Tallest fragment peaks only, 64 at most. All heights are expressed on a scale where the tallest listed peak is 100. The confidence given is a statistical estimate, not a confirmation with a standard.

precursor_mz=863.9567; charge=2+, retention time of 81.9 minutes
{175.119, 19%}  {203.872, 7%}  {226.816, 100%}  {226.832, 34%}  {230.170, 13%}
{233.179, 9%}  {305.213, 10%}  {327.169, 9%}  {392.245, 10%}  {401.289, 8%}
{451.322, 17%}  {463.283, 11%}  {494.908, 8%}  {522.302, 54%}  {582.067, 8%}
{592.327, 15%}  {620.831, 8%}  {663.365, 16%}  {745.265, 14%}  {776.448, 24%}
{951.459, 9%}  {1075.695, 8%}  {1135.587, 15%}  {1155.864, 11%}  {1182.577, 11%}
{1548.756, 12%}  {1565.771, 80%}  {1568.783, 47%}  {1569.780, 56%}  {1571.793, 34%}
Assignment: [+304.2071]-SAEALQWDLSFR
Estimated confidence: near certain, 99%
Other possibilities: none found
Modifications: a TMTpro tag on the N-terminus
Formula: C72[13C]7H120N18[15N]2O23
Monoisotopic mass: 1725.9011 Da
Bond coverage: 7 of 11
Measured neutral mass: 1725.899 Da
What each peak is:
{175.119, 19%}(y1)  {203.872, 7%}(unassigned)  {226.816, 100%}(unassigned)  {226.832, 34%}(unassigned)  {230.170, 13%}(unassigned)
{233.179, 9%}(unassigned)  {305.213, 10%}(intact tag)  {327.169, 9%}(unassigned)  {392.245, 10%}(b1)  {401.289, 8%}(unassigned)
{451.322, 17%}(unassigned)  {463.283, 11%}(b2)  {494.908, 8%}(unassigned)  {522.302, 54%}(y4)  {582.067, 8%}(unassigned)
{592.327, 15%}(b3)  {620.831, 8%}(unassigned)  {663.365, 16%}(b4)  {745.265, 14%}(unassigned)  {776.448, 24%}(b5)
{951.459, 9%}(y7)  {1075.695, 8%}(unassigned)  {1135.587, 15%}(y9)  {1155.864, 11%}(unassigned)  {1182.577, 11%}(unassigned)
{1548.756, 12%}(unassigned)  {1565.771, 80%}(unassigned)  {1568.783, 47%}(unassigned)  {1569.780, 56%}(unassigned)  {1571.793, 34%}(unassigned)

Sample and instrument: Proteins were cut into peptides with trypsin. Instrument: Orbitrap Fusion Lumos.